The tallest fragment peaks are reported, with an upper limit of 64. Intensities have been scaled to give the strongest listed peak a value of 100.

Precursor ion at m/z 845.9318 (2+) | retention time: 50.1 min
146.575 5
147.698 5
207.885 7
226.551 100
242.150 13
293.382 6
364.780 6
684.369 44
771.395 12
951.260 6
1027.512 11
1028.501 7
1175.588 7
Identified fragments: 242.150 (b2), 684.369 (y7), 771.395 (y8), 1027.512 (y12)
Interpretation: LQQFFGGAASPPNGATK [fairly confident, 90%]
Modifications: none | Share of listed intensity explained: 35% | Bond coverage: 4 of 16 | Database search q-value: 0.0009 | Measured neutral mass: 1689.849 Da | Order not fixed by the main ion series: L1-Q2, Q3-F5, G6-A9, P11-K17

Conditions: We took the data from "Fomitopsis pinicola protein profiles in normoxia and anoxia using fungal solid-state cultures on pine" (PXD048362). Source organism: Fomitopsis pinicola. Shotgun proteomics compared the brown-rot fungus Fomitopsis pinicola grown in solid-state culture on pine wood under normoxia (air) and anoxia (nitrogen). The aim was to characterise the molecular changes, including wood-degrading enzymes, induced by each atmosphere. Protease for the digest: trypsin. Which instrument? Orbitrap Exploris 480.